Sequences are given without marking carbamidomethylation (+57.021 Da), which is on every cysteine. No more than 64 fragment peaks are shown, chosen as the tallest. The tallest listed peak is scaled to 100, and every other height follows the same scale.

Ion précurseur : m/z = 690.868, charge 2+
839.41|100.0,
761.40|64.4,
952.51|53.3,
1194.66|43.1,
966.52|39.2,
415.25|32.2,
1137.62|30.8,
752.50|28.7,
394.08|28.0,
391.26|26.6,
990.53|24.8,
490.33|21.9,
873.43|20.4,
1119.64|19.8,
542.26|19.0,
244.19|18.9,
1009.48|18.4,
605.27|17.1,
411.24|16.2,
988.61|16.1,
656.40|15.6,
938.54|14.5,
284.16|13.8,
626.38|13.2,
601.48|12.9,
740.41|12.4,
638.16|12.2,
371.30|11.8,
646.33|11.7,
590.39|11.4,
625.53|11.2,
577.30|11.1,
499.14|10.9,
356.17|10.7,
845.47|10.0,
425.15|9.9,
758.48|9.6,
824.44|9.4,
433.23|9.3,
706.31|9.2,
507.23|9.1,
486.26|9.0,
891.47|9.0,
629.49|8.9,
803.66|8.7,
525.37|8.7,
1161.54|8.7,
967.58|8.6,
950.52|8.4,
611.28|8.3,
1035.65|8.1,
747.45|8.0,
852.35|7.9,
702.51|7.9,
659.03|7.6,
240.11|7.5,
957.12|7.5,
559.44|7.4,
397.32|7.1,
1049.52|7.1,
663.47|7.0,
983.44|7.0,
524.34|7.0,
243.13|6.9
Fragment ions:
b3 or y2 244.19
y3 391.26
b5-18 411.24
y4 490.33
b6-18 524.34
b6-17 525.37
b6 542.26
y5 605.27
b7-18 611.28
b7 629.49
y6 752.50
b8-18 758.48
y7 839.41
b9-18 873.43
b9 891.47
y8 952.51
b10 990.53
y10-18 or b11-18 1119.64
y10 1137.62
y11 1194.66
Best match: SVGGQISFDVFPK
Match confidence: near certain, 99%
Mods: none
Theoretical neutral mass: 1379.7085 Da
Matched intensity: 46%
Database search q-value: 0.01
Precursor neutral mass: 1379.721 Da
Stretches of unproven order: S1-V2, G4-Q5, F11-K13

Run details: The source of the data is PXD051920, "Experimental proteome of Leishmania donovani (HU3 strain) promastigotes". The sample was prepared from Leishmania donovani. Deep proteome profiling of Leishmania donovani HU3 promastigotes used for proteogenomic re-annotation of the genome, including new protein-coding genes, N-terminal extensions and post-translational modifications. A single cultured sample was digested by different procedures (S-Trap or in-gel, trypsin or chymotrypsin) and analysed by LC-MS/MS; there are no experimental groups. Conditions of this sample: strain: HU3; material: promastigote cells; time: mid-logarithmic growth phase; medium: RPMI with 10% fetal bovine serum and hemin. Proteolysis was carried out with trypsin. The peptides were measured on LTQ Orbitrap Velos. Fragments were measured at unit resolution, so match them within 0.5 m/z.